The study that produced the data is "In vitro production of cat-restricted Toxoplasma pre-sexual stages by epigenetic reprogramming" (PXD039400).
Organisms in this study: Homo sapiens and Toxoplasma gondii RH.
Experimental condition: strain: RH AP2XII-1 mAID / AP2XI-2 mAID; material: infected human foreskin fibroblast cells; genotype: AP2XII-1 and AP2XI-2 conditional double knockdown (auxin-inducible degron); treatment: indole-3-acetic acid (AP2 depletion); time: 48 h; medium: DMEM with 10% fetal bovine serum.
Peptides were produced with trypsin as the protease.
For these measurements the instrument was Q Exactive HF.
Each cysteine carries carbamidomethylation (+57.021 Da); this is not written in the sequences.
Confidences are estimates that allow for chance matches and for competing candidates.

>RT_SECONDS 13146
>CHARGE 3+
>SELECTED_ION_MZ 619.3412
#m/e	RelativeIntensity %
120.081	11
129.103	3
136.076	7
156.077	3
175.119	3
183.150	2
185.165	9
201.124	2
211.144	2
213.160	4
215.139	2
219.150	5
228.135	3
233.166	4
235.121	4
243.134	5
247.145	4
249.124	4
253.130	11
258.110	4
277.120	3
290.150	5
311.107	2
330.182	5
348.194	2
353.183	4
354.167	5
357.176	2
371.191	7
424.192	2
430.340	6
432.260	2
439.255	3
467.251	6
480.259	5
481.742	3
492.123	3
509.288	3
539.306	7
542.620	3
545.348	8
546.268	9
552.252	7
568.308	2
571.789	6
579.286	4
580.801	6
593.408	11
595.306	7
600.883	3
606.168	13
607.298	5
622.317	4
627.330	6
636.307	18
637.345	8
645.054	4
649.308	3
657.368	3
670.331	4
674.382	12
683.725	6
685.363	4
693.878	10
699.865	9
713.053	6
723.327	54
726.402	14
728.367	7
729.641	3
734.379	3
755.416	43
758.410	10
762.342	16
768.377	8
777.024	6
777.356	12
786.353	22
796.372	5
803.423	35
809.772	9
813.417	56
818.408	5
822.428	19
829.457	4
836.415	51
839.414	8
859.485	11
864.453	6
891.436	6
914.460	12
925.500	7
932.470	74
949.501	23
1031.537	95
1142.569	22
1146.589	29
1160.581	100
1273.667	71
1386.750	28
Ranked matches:
1. IVQELLEVEEELREK 0.99
Modifications: none | Elemental formula: C81H138N20O29 | Calculated monoisotopic mass: 1854.9939 Da | Error: +4.3 ppm | Explained intensity: 49% | Bond coverage: 10 of 14 | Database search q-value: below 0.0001 | Source protein: Nucleolar protein 9 (TGRH88_011490, A0A7J6KCE6) | Protein positions: 725-739 | Taxon: Toxoplasma gondii | Neutral mass: 1855.002 Da | Residues whose order the peaks leave open: I1-V2, Q3-E4, R13-K15
Assignments: 432.260 is y_3 | 545.348 is y_4 | 674.382 is y_5 | 803.423 is y_6 | 932.470 is y_7 | 1031.537 is y_8 | 1160.581 is y_9 | 580.801 is y_9++ | 1273.667 is y_10 | 1386.750 is y_11 | 693.878 is y_11++ | 822.428 is y_13++ | 213.160 is b_2 | 129.103 is y_1-H2O | 914.460 is y_7-H2O | 1142.569 is y_9-H2O | 571.789 is y_9-H2O++ | 685.363 is y_11-NH3++ | 813.417 is y_13-H2O++ | 185.165 is a_2 | 215.139 is internal EL-CO | 228.135 is internal VQ | 243.134 is internal EL | 258.110 is internal QE | 353.183 is internal QEL-H2O | 357.176 is internal VQE | 371.191 is internal QEL